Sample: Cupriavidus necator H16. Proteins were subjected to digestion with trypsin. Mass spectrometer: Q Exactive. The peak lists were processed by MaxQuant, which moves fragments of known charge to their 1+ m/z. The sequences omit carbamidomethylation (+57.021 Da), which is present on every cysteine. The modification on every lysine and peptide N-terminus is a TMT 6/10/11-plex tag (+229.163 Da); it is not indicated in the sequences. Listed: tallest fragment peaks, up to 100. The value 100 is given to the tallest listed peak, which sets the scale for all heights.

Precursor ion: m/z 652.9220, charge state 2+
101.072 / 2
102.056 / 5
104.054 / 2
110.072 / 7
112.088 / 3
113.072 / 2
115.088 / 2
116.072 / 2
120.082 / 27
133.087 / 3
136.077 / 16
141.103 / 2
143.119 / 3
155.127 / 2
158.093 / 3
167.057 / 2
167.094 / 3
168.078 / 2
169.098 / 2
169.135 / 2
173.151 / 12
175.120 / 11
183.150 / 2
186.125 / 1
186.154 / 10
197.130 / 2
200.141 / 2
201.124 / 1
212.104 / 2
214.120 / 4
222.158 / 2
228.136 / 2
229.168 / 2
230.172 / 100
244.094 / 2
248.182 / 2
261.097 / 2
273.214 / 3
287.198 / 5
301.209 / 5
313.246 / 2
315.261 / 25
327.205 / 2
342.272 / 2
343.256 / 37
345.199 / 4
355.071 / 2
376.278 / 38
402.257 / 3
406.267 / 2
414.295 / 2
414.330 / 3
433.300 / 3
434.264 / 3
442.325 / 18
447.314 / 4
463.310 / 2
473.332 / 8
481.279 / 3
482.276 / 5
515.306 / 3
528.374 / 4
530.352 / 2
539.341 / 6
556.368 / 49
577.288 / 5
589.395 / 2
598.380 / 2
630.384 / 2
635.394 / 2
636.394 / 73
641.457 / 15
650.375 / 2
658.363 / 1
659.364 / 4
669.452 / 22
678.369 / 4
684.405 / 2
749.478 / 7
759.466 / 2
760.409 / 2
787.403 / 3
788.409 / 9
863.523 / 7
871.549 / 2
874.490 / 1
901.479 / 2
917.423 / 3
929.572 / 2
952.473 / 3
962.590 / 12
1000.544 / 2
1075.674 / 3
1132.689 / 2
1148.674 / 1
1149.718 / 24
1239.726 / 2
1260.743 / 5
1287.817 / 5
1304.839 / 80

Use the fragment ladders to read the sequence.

A precursor at m/z 652.9220 with charge 2+ means a neutral mass of 1303.829 Da.

y ladder as read from the C-terminus, with water plus a proton (19.018) as the base:
y1 376.278: +357.260 = K(+229.16)
y2 539.341: +163.063 = Y
y3 636.394: +97.053 = P
y4 749.478: +113.084 = L/I
y5 863.523: +114.045 = N
y6 962.590: +99.067 = V
From: last y ion; to: whole peptide (MH+); difference: 342.25 = L/I with the terminal +229.16

We read the b series from the N-terminus, starting from a proton (1.007):
b1 343.256: +342.249 = L/I with the terminal +229.16
b2 442.325: +99.069 = V
b3 556.368: +114.043 = N
b4 669.452: +113.084 = L/I
b6 929.572: +260.120 = maybe L/I + M(+15.99), or P + Y; order not shown
From the final b ion to the full peptide (MH+, water subtracted): 357.25 = K(+229.16)

Peptide: IVNIPYK | calculated mass: 1303.827 Da. The ladders do not distinguish L from I.

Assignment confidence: 0.99
Labelled peaks: 136.08 [immonium Y], 230.17 [whole tag], 315.26 [a1], 327.21 [int VNI], 343.26 [b1], 376.28 [y1], 414.33 [a2], 442.33 [b2], 528.37 [a3], 539.34 [y2], 556.37 [b3], 636.39 [y3], 641.46 [a4], 669.45 [b4], 749.48 [y4], 863.52 [y5], 929.57 [b6], 962.59 [y6], 1304.84 [precursor]